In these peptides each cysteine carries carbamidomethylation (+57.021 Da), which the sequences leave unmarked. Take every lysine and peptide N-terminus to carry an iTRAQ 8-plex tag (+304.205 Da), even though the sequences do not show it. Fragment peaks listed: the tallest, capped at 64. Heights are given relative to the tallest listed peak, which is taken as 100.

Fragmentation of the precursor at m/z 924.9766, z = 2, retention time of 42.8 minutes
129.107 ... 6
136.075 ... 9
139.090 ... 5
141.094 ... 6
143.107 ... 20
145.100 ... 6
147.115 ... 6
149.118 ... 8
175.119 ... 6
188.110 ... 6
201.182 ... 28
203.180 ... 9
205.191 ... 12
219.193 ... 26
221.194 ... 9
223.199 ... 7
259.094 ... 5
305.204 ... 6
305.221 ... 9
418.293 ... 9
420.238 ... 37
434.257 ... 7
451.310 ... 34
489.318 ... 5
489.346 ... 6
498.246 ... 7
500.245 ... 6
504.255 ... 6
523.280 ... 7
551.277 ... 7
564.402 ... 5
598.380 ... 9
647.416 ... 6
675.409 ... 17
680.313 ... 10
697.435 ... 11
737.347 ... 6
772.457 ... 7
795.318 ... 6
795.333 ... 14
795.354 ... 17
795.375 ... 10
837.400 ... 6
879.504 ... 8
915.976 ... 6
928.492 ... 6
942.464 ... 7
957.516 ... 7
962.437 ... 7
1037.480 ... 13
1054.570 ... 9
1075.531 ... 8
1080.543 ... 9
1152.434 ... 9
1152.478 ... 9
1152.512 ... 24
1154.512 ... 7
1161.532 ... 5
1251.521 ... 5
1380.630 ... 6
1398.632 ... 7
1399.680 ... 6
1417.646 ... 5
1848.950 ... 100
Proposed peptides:
1) DMEDLEDVFK: firm
Mods: only the fixed ones
Cleavages seen: 8 of 9
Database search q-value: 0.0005
Protein match: Complement factor B (CFB, A0ABI7YSR0)
Position in protein: 457-466
Stretches of unproven order: L5-E6
Marked peaks: b1 (420.238), y1 (451.310), a2 (523.280), b2 (551.277), y2 (598.380), b3 (680.313), b4 (795.354), p-H2O++ (915.976), b6 (1037.480), b7 (1152.512), b9-H2O (1380.630), b9 (1398.632), p (1848.950)

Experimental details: Derived from Felis catus. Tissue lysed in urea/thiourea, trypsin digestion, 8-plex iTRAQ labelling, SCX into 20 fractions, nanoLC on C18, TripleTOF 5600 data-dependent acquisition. Sample conditions: time: 7 days post-infection. The peptides result from digestion with trypsin. Which instrument? TripleTOF 5600.